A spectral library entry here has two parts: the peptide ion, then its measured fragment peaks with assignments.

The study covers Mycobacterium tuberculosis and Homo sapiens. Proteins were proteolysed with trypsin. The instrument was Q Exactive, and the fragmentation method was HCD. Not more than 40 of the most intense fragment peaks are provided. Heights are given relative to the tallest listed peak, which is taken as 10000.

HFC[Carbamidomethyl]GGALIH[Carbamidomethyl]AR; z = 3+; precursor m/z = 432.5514
1. (110.071 10000) imm. H
2. (116.070 1285)
3. (120.081 4482) imm. F
4. (128.107 6484)
5. (129.102 5435)
6. (130.086 2317)
7. (136.075 1407)
8. (138.091 1216)
9. (147.112 3665)
10. (158.092 1721) y1-NH3
11. (161.092 1145)
12. (167.092 2400)
13. (173.128 8022)
14. (175.118 3899) y1
15. (183.112 1516)
16. (187.144 2534)
17. (189.087 1605)
18. (201.123 2729)
19. (215.138 1631)
20. (220.622 1918) y3 2+
21. (246.155 1145) y2
22. (257.139 2173) a2
23. (260.197 2788)
24. (272.124 1449)
25. (275.080 1177) internal-C[Carbamidomethyl]GG
26. (284.159 1661)
27. (285.134 1389) b2
28. (361.245 2896)
29. (385.207 4028)
30. (403.217 1885)
31. (440.236 2815) y3
32. (468.245 1121)
33. (474.327 1237)
34. (553.320 2125) y4
35. (559.205 1184) b5
36. (575.371 1163)
37. (625.377 2483)
38. (662.409 3208)
39. (763.455 2935)
40. (851.487 1396) y8
Probability correct: 90%

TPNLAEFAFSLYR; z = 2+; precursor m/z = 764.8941
1. (110.071 2639)
2. (115.087 1906)
3. (120.081 10000) imm. F
4. (129.102 4170)
5. (130.086 1451)
6. (133.043 1615)
7. (136.075 4146) imm. Y
8. (141.102 2076)
9. (143.118 1456)
10. (147.113 1980)
11. (159.092 2087)
12. (169.097 1482)
13. (171.112 3542) a2
14. (173.128 2915) internal-SL-CO
15. (175.118 3630) y1
16. (183.112 1696) internal-SL-H2O
17. (199.107 4697) b2
18. (200.139 3201) internal-NL-CO
19. (201.123 1943) internal-SL
20. (212.102 3884) internal-PN
21. (227.102 2859)
22. (228.134 2135) internal-NL
23. (313.151 2520) b3
24. (323.206 2649)
25. (325.186 2241) internal-PNL
26. (340.186 2559)
27. (398.237 1599) a4
28. (426.235 1449) b4
29. (566.363 5947)
30. (756.396 2112) y6
31. (757.413 1785)
32. (903.474 2534) y7
33. (904.484 3049)
34. (1032.514 2996) y8
35. (1033.514 4043)
36. (1103.548 5918) y9
37. (1216.623 1470) y10
38. (1217.625 1914) y10 isotope
39. (1330.658 1501) y11
40. (1331.660 1641) y11 isotope
Probability correct: 99%